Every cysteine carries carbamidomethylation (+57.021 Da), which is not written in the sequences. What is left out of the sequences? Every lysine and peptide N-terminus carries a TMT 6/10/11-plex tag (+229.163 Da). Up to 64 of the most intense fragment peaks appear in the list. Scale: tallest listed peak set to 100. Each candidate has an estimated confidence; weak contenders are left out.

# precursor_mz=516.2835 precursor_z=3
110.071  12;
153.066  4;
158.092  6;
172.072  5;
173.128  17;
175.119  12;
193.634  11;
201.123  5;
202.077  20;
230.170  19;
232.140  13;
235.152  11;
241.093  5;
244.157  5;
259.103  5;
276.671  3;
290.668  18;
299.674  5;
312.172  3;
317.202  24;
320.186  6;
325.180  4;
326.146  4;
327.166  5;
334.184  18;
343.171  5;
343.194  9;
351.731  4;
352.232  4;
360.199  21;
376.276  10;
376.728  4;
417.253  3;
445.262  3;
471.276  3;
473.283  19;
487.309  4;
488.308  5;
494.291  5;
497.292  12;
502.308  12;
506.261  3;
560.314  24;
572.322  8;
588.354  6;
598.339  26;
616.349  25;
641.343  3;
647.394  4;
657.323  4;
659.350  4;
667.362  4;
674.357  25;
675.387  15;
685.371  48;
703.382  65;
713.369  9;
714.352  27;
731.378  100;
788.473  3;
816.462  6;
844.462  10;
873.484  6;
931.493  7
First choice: SPTTSIGNSLQGR [very strong]
PTMs: only the fixed ones
Share of listed intensity explained: 72%
Bonds covered: 10 of 12
Stretches of unproven order: P2-T4
Peaks accounted for: 158.092 -> y1-NH3 | 172.072 -> internal GN | 173.128 -> internal SI-CO | 175.119 -> y1 | 201.123 -> internal SI | 230.170 -> intact tag | 232.140 -> y2 | 241.093 -> internal GNS-H2O | 259.103 -> internal GNS | 317.202 -> b1 | 343.171 -> y3-NH3 | 360.199 -> y3 | 473.283 -> y4 | 487.309 -> a3 | 497.292 -> b3-H2O | 560.314 -> y5 | 588.354 -> a4 | 598.339 -> b4-H2O | 616.349 -> b4 | 674.357 -> y6 | 675.387 -> a5 | 685.371 -> b5-H2O | 703.382 -> b5 | 713.369 -> y7-H2O | 714.352 -> y7-NH3 | 731.378 -> y7 | 788.473 -> a6 | 816.462 -> b6 | 844.462 -> y8 | 873.484 -> b7 | 931.493 -> y9

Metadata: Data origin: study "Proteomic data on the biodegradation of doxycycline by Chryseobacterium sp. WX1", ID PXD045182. Origin (species): Chryseobacterium sp. P567. Cells lysed in 8 M urea/1% SDS with sonication, BCA quantified, reduced, alkylated, digested; peptides TMT-labelled, pooled, fractionated by high-pH C18 UPLC; fractions analysed on Orbitrap Exploris 480. Recorded for this sample: strain: WX1; material: cells; time: 24 h; medium: doxycycline degradation medium. Protein digestion was performed with trypsin. The peptide ions were fragmented by HCD; the mass spectrometer was Orbitrap Exploris 480.